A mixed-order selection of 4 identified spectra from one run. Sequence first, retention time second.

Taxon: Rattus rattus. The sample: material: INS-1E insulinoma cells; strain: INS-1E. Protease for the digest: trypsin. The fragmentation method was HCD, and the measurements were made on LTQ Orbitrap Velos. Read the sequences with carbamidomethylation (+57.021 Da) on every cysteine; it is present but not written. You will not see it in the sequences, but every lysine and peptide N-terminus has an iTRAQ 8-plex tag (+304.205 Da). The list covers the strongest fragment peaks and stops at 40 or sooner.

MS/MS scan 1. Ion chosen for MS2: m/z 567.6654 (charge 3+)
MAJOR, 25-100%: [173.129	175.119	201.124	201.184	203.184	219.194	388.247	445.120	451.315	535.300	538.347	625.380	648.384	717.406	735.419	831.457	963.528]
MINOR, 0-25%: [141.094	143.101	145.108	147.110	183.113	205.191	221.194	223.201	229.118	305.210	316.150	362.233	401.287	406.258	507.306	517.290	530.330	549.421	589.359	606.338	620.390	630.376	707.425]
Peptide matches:
1. TELSIDISSK (prob. 99%)
Peak annotations: 173.129 is internal-LS-CO, 183.113 is internal-LS-H2O, 201.124 is internal-LS, 229.118 is internal-ID, 305.210 is cleaved tag, 316.150 is internal-SID, 406.258 is b1, 451.315 is y1, 507.306 is a2, 517.290 is b2-H2O, 535.300 is b2, 538.347 is y2, 620.390 is a3, 625.380 is y3, 630.376 is b3-H2O, 648.384 is b3, 707.425 is a4, 717.406 is b4-H2O, 735.419 is b4, 963.528 is b6
Eluted at 58.8 min

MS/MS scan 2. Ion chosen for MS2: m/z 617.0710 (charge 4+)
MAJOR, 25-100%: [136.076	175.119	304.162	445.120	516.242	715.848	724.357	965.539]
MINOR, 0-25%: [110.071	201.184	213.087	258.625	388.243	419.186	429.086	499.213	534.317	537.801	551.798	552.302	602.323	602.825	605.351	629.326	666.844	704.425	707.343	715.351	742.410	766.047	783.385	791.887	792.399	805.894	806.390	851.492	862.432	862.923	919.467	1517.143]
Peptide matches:
1. TQAVFNHTEDYILLPDER (prob. 99%)
Peak annotations: 110.071 is immonium H, 136.076 is immonium Y, 175.119 is y1, 213.087 is internal-PD, 258.625 is y4 2+, 304.162 is y2, 419.186 is y3, 499.213 is y4-NH3, 516.242 is y4, 534.317 is b2, 551.798 is b7 2+, 602.323 is b8 2+, 602.825 is b8 2+ M+1, 605.351 is b3, 629.326 is y5, 666.844 is b9 2+, 704.425 is b4, 715.351 is b10-H2O 2+, 715.848 is b10-NH3 2+, 724.357 is b10 2+, 742.410 is y6, 805.894 is b11 2+, 806.390 is b11 2+ M+1, 851.492 is b5, 862.432 is b12 2+, 862.923 is b12 2+ M+1, 965.539 is b6
Eluted at 70.5 min

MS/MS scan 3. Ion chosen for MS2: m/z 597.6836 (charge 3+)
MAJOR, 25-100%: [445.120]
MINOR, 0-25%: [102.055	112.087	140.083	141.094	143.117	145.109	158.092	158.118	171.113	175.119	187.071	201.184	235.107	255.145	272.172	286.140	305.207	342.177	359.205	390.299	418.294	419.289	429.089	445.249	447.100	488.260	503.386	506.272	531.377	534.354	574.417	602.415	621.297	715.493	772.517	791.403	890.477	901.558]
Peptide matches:
1. LLAIGEVGLDFSPR (prob. 99%)
Peak annotations: 102.055 is immonium E, 112.087 is immonium R-NH3, 143.117 is internal-IG-CO, 158.092 is y1-NH3, 171.113 is internal-IG, 175.119 is y1, 187.071 is internal-GE, 235.107 is internal-FS, 255.145 is y2-NH3, 272.172 is y2, 286.140 is internal-GEV, 305.207 is cleaved tag, 342.177 is y3-NH3, 359.205 is y3, 390.299 is a1, 418.294 is b1, 488.260 is y4-H2O, 503.386 is a2, 506.272 is y4, 531.377 is b2, 574.417 is a3, 602.415 is b3, 621.297 is y5, 715.493 is b4, 772.517 is b5, 791.403 is y7, 890.477 is y8, 901.558 is b6
Eluted at 87.4 min

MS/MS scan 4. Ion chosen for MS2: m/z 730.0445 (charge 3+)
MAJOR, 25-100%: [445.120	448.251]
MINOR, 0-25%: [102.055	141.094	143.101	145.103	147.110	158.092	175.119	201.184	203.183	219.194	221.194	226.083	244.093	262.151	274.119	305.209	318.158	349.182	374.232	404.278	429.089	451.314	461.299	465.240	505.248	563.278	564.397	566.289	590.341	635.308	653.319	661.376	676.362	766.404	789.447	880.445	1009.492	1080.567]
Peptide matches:
1. CTSLNEVGSFLIDVSSR (prob. 99%)
Peak annotations: 102.055 is immonium E, 158.092 is y1-NH3, 175.119 is y1, 226.083 is internal-NE-H2O, 244.093 is internal-NE, 262.151 is y2, 305.209 is cleaved tag, 349.182 is y3, 448.251 is y4, 465.240 is b1, 563.278 is y5, 566.289 is b2, 635.308 is b3-H2O, 653.319 is b3, 676.362 is y6, 766.404 is b4, 789.447 is y7, 880.445 is b5, 1009.492 is b6, 1080.567 is y10
Eluted at 84.0 min